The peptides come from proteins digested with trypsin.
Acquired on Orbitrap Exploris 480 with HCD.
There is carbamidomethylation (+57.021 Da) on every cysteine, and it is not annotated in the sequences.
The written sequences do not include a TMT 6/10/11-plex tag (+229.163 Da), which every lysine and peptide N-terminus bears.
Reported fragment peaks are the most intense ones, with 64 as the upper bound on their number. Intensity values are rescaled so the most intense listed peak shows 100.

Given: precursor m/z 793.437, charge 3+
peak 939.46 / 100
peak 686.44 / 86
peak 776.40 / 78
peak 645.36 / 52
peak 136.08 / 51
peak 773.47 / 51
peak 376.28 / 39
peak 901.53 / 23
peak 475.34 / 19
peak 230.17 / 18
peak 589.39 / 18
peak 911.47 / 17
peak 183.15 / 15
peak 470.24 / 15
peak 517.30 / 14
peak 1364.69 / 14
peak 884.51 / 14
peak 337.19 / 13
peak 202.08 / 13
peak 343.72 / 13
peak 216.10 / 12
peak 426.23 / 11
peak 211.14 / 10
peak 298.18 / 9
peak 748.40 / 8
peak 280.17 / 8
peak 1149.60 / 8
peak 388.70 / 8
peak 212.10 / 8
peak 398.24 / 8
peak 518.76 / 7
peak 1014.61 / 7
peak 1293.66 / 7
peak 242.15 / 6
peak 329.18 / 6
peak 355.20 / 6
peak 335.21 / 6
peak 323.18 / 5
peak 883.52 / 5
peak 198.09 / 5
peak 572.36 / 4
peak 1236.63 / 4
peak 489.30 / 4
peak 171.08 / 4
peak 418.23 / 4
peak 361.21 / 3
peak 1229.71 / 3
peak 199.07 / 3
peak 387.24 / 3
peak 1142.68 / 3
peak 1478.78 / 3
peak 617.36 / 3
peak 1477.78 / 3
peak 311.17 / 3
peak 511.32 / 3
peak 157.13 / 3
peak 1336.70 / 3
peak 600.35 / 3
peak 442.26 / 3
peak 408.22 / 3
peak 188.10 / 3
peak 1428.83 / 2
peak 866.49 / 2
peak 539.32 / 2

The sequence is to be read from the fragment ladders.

The precursor, m/z 793.437 with charge state 3+, has neutral mass 2377.289 Da.

The y ions, taken from the C-terminus, build up from water plus a proton (19.018):
y1 376.28: +357.26 = K(+229.16)
y2 475.34: +99.06 = V
y3 589.39: +114.05 = N
y4 686.44: +97.05 = P
y5 773.47: +87.03 = S
y6 901.53: +128.06 = Q
y7 1014.61: +113.08 = L/I
y 1142.68: +128.07 = possibly Q, or A + G (order not shown)
y 1229.71: +87.03 = S
Gap from the last y ion to MH+: 1148.59 = residues left unassigned

b series, N-terminal residue first, counted from a proton (1.007):
b1 361.21: +360.20 = M with the terminal +229.16
b2 418.23: +57.02 = G
b3 517.30: +99.07 = V
b4 645.36: +128.06 = Q
b5 776.40: +131.04 = M
b6 939.46: +163.06 = Y
b8 1149.60: +210.14 = possibly L/I + P (order not shown)
b9 1236.63: +87.03 = S
b10 1293.66: +57.03 = G
b11 1364.69: +71.03 = A
b12 1477.78: +113.09 = L/I

Sequence with mass gaps: MGVQMY[210.14]SGALQSPNVK. Read L as L or I.

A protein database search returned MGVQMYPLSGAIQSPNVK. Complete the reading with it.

210.14: PL, 210.137 by calculation
The peptide's calculated mass is 2377.290 Da.

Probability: 0.99
Labelled peaks: 376.28 = y1, 475.34 = y2, 589.39 = y3, 686.44 = y4, 343.72 = y4++, 773.47 = y5, 387.24 = y5++, 901.53 = y6, 1014.61 = y7, 1142.68 = y9, 1229.71 = y10, 361.21 = b1, 418.23 = b2, 517.30 = b3, 645.36 = b4, 776.40 = b5, 939.46 = b6, 1149.60 = b8, 1236.63 = b9, 1293.66 = b10, 1364.69 = b11, 1477.78 = b12, 572.36 = y3-NH3, 335.21 = y4-NH3++, 883.52 = y6-H2O, 884.51 = y6-NH3, 442.26 = y6-H2O++, 489.30 = a3, 617.36 = a4, 748.40 = a5, 911.47 = a6, 1336.70 = a11, 183.15 = int. PL-CO, 188.10 = int. QS-CO, 198.09 = int. QS-H2O, 211.14 = int. PL, 212.10 = int. PN, 216.10 = int. QS, 242.15 = int. IQ, 280.17 = int. PLS-H2O, 298.18 = int. PLS, 311.17 = int. PNV, 329.18 = int. IQS, 355.20 = int. PLSG, 426.23 = int. IQSP, 539.32 = int. PLSGAI, 136.08 = Imm-Y, 230.17 = cleaved tag, 1478.78 = b12 iso1